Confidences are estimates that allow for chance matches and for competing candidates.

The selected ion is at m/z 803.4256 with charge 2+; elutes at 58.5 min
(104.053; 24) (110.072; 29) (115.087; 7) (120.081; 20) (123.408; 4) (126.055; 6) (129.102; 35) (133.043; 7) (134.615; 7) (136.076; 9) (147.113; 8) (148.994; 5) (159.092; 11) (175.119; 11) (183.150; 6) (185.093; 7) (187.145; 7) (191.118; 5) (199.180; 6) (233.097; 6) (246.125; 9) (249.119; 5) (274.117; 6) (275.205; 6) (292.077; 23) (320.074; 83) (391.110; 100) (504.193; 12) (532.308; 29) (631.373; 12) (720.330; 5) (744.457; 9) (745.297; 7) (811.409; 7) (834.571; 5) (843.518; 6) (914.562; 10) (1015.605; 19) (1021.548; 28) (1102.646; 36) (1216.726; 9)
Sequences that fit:
* (fo)-C(cam)MALSTAVLVGEAKK | fairly high
Calculated mass: 1604.8266 Da
Precursor error: +6.3 ppm
Explained intensity: 66%
Bond coverage: 11 of 14
Protein: Methylmalonate-semialdehyde/malonate-semialdehyde dehydrogenase [acylating], mitochondrial (ALDH6A1, Q02252)
Observed mass: 1604.837 Da
Residues the ladder does not order: C1-M2, G11-A13
Annotation: b3 = 391.110 | b2 = 320.074 | y11 = 1102.646 | y1-H2O = 129.102 | y5 = 532.308 | M immonium = 104.053 | a2 = 292.077 | y10 = 1015.605 | y6 = 631.373 | b4 = 504.193 | y9 = 914.562 | y7 = 744.457 | y1 = 147.113 | C(cam) immonium = 133.043 | b7-H2O = 745.297 | y8 = 843.518 | y2 = 275.205

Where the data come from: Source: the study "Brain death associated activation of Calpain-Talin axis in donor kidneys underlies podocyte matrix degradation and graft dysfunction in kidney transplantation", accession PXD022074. Species of origin: Homo sapiens. Digestion protease: trypsin. Run on Q Exactive HF.